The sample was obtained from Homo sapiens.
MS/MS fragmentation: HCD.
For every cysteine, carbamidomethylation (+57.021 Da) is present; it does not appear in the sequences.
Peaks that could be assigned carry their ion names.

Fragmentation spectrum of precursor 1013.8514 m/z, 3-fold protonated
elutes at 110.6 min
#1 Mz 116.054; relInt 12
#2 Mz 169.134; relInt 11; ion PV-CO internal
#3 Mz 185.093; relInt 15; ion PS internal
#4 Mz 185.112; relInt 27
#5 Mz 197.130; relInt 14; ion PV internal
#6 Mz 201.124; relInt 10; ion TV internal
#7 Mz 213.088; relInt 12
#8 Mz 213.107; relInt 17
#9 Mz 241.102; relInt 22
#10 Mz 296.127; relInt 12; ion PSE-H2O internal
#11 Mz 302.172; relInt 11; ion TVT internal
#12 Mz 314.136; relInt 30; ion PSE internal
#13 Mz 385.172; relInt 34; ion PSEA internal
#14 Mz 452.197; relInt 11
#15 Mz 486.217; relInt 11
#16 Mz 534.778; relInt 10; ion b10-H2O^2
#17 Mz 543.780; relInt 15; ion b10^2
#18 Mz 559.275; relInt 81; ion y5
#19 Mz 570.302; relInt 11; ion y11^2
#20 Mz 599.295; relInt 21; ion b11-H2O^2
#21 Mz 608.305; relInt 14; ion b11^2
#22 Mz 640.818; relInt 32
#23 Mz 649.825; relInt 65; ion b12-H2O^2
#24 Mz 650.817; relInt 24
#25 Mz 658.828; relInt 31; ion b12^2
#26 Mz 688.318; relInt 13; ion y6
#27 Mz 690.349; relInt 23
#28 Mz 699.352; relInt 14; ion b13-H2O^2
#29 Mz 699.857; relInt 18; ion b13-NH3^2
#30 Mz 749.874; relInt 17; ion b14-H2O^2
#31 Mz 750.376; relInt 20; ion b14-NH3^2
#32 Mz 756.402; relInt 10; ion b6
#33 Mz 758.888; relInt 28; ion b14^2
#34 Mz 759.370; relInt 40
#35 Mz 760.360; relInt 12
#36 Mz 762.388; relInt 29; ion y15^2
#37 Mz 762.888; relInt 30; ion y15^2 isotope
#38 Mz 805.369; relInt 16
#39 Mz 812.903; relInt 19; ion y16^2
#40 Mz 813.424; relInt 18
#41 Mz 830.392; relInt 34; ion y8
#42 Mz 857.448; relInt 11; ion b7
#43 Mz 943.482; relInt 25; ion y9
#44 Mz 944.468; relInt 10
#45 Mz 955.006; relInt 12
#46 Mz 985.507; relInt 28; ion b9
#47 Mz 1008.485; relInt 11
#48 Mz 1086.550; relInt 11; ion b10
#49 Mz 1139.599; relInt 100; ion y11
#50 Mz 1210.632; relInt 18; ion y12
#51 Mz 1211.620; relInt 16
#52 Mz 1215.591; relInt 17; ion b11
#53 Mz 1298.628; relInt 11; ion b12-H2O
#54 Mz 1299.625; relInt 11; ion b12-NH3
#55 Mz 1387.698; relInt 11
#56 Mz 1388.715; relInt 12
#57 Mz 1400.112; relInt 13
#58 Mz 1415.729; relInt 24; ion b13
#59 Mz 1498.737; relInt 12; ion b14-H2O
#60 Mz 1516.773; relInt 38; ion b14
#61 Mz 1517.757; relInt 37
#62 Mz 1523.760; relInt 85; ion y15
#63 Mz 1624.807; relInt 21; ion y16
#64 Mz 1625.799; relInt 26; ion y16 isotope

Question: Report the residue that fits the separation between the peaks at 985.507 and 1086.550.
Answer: Taking the difference yields 101.043, in agreement with threonine (T), residue mass 101.048.

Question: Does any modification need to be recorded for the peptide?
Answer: None to report.

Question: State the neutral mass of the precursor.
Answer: Neutral mass = 3 × (m/z − 1.00728) = 3038.532 Da.

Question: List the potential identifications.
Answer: QLQRTETGATETVTPSEAPVLAAEPEADK
Probability correct: 99%
Also possible: none in contention

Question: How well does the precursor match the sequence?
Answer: m/z calculated: 1013.8421. Resulting error: +9.2 ppm.